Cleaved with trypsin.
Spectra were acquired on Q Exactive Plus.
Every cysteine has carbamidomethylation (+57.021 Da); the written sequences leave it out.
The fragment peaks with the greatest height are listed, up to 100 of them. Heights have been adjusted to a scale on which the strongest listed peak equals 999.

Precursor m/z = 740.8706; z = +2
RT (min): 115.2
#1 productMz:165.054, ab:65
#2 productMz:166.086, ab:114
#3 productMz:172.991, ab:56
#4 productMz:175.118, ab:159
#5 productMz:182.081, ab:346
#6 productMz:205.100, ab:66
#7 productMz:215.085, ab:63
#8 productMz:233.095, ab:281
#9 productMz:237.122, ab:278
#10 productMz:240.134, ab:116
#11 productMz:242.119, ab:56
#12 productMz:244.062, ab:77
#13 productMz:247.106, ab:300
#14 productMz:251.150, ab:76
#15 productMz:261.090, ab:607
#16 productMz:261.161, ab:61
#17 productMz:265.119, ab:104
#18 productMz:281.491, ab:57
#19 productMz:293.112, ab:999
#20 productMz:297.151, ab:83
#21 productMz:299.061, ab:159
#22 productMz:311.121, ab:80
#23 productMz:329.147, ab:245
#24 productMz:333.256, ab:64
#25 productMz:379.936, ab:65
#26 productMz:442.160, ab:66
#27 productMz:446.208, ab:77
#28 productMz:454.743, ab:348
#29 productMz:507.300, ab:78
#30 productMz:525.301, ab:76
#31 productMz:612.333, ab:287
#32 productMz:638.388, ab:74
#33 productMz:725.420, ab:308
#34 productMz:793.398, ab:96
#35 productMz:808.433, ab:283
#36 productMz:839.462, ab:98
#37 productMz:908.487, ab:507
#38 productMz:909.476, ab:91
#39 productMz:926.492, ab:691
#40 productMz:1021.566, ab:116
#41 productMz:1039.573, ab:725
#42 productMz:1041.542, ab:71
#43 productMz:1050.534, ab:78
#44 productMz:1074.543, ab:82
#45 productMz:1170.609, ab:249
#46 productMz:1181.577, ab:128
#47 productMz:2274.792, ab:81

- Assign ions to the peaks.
  y1 +Y 182.081, y2 +E 311.121, y3 +M 442.160, b6 612.333, b7 +L 725.420, b9 +GG 839.462, b10 +S 926.492, b11 +L 1039.573, b12 +M 1170.609, y2-18 293.112, b10-18 908.487, b10-17 909.476, b10-18^2 454.743, b11-18 1021.566, ME-28 internal 233.095, ME internal 261.090, PLLGGS internal 525.301

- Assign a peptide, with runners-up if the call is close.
  SGEKPLLGGSLMEY 99%